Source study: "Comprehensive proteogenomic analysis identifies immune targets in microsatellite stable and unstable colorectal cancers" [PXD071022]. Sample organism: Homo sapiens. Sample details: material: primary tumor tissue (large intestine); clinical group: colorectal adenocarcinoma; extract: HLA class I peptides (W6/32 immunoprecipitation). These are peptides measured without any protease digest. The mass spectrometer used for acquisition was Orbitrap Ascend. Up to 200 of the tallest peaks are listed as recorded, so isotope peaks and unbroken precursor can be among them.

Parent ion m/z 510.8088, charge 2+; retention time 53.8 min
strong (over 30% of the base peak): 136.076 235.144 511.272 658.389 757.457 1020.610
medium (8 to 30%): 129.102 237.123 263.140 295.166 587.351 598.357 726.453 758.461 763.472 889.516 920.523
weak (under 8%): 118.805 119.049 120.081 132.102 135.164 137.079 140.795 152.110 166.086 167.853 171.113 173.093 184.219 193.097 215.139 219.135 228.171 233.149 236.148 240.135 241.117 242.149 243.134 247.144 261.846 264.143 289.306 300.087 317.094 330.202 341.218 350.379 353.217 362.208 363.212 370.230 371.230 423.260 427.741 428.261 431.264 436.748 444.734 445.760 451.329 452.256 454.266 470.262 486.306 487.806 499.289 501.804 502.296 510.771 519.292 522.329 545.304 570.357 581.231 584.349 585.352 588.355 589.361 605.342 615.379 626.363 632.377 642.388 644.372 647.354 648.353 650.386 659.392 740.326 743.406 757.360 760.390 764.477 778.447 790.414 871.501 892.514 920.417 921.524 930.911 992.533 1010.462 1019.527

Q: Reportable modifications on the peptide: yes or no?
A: Nope.

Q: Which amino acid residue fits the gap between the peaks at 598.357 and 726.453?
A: The spacing of 128.096 matches lysine (K), whose residue mass is 128.095.

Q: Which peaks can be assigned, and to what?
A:
132.102: y1+
295.166: y2+
423.260: y3+
522.329: y4+
650.386: y6+
763.472: y7+
892.514: y8+
499.289: b5+
598.357: b6+
726.453: b7+
889.516: b8+
240.135: b2-H2O+
241.117: b2-NH3+
353.217: b3-H2O+
871.501: b8-H2O+
436.748: b8-NH3++
501.804: parent-H2O++
502.296: parent-NH3++
1020.610: parent+
242.149: int. IGA
341.218: int. IGAV
136.076: Imm-Y
137.079: Imm-Y iso1
764.477: y7+ iso1

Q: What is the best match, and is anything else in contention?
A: KEIGAVKYL
Conf.: very high
Probable co-eluting peptide: VYVATRPTI (2+, m/z 510.30): y2+ 233.149, b2+ 263.140, y3+ 330.202, b3+ 362.208, y4+ 486.306, y5+ 587.351, y6+ 658.389, y7+ 757.457, y8+ 920.523